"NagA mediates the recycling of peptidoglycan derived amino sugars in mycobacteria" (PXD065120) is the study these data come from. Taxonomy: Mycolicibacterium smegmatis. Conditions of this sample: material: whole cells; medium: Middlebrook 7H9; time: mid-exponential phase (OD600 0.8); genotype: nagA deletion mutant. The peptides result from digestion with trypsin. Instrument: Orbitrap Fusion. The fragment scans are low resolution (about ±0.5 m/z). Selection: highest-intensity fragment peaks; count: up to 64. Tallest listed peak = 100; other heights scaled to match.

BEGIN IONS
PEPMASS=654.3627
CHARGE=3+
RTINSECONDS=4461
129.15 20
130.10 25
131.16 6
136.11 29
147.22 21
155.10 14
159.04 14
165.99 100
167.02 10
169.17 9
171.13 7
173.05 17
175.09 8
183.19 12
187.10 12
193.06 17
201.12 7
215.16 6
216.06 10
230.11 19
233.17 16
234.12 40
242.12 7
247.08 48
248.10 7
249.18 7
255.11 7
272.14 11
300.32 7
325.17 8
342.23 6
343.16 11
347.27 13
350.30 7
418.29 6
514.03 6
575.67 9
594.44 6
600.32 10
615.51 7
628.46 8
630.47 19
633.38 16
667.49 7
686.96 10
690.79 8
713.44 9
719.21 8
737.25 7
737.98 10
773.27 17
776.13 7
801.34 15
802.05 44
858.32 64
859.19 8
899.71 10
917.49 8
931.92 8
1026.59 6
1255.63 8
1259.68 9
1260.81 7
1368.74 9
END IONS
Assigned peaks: y1-H2O+ 129.15; y1-NH3+ 130.10; y1+ 147.22; y2-H2O+ 216.06; y2+ 234.12; b2+ 247.08; b3-H2O+ 342.23; y3+ 347.27; b10-H2O++ 514.03; y6-H2O+ 628.46; y11++ 630.47; y12++ 686.96; y13++ 737.25; y14++ 773.27; y15++ 801.34; y16++ 858.32; y8+ 917.49; y17++ 931.92; b10-H2O+ 1026.59; y11+ 1259.68; y11+ isotope 1260.81
Call: VM(ox)LGATITQLRDEGLLSK
Confidence in the match: 99%
Close rivals: -
Formula: C84H149N23O28S | Precursor mass error: -0.0 ppm | Intensity explained: 40% | Backbone bonds with an ion: 11 of 17 | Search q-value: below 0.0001 | Neutral mass: 1960.066 Da | Order not fixed by the main ion series: T8-L10, R11-L15